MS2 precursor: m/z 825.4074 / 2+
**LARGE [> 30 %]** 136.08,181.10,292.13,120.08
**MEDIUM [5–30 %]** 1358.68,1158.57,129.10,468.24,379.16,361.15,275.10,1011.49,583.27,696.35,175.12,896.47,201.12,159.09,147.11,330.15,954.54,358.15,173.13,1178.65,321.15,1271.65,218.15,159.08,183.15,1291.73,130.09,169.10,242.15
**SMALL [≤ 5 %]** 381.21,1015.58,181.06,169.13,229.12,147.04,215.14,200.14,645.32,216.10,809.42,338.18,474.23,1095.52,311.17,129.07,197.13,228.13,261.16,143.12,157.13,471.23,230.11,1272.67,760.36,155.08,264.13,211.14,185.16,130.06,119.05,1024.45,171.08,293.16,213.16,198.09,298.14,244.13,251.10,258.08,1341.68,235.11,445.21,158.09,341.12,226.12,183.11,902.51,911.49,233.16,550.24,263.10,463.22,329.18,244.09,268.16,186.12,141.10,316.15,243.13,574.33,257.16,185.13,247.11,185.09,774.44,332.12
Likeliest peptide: YQSLFDSILDSYAK (secure, 99%)
Mods: none
Precursor error: +1.1 ppm
Cleavages seen: 11 of 13
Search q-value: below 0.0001
Protein's organism: Phaeodactylum tricornutum
Marked peaks:
120.08  F immonium
129.10  y1-H2O
130.09  y1-NH3
136.08  Y immonium
147.11  y1
198.09  internal-QS-H2O
200.14  y2-H2O
201.12  y2-NH3
216.10  internal-QS
218.15  y2
229.12  internal-LD
233.16  internal-LF-CO
235.11  internal-YA
251.10  internal-SY
261.16  internal-LF
263.10  internal-FD
264.13  a2
275.10  b2-NH3
292.13  b2
298.14  internal-DSI-H2O
311.17  internal-QSL-H2O
316.15  internal-DSI
329.18  internal-QSL
361.15  b3-H2O
379.16  b3
381.21  y3
468.24  y4
474.23  b4-H2O
583.27  y5
696.35  y6
896.47  y8
1011.49  y9
1158.57  y10
1271.65  y11
1358.68  y12

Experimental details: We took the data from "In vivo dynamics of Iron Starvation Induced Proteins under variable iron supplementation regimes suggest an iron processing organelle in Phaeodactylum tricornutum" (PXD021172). The sample material stems from Phaeodactylum tricornutum. Conditions of this sample: material: cells. Digested with trypsin. Instrument used: Q Exactive Plus.